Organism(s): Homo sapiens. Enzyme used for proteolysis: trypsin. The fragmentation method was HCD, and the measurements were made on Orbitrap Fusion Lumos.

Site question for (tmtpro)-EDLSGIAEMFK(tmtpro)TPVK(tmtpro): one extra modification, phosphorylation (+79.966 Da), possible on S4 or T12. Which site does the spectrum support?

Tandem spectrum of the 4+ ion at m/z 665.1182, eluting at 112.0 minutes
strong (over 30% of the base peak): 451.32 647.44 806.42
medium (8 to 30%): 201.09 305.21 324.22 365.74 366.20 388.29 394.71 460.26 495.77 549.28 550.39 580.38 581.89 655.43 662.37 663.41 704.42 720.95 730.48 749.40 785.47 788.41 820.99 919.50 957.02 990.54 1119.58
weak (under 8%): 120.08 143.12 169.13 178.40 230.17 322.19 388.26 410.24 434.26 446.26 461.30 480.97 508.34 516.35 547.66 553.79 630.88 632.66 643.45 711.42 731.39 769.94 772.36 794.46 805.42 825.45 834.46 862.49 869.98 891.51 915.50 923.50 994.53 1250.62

The position is T12, as in (tmtpro)-EDLSGIAEMFK(tmtpro)T(ph)PVK(tmtpro). b5 at 806.42, b6 at 919.50 and b8 at 1119.58 will fit T12 but will not fit S4.

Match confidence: 99%
Explained peaks: b5 (806.42), y1 (451.32), y3 (647.44), b6 (919.50), b2 (549.28), y5-98^2 (581.89), y9-98^2 (820.99), y6-98^2 (655.43), b8 (1119.58), y8-98^2 (785.47), y4-98 (730.48), b4 (749.40), b3 (662.37), int FK(tmtpro) (580.38), y7-98^2 (720.95), y4-98^2 (365.74), y2 (550.39), b7 (990.54), intact tag (305.21), y3^2 (324.22), b5-18 (788.41), int AE (201.09), y6^2 (704.42), b12-98^2 (957.02), y9^2 (869.98), y5^2 (630.88), a6 (891.51), F immonium (120.08), b1 (434.26), b11^2 (915.50), y7^2 (769.94), b9 (1250.62), int MFK(tmtpro) (711.42), y8-18^2 (825.45), b4-18 (731.39), y8^2 (834.46)